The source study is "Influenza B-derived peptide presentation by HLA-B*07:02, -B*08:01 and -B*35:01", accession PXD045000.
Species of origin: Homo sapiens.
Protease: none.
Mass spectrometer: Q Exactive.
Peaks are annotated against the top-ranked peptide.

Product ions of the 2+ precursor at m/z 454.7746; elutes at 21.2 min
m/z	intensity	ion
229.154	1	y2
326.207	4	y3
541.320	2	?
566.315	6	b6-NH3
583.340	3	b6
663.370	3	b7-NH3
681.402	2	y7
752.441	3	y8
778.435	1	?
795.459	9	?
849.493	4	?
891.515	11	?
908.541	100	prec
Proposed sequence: RAARGAPPL (prob. 90%)
PTMs: none
Molecular formula: C39H69N15O10
Theoretical neutral mass: 907.5352 Da
Share of listed intensity explained: 82%
Cleavages seen: 4 of 8
Protein match: WAS/WASL-interacting protein family member 2 (WIPF2, Q8TF74)
Location: 427-435
Observed mass: 907.535 Da
Residues the ladder does not order: A3-A6, P8-L9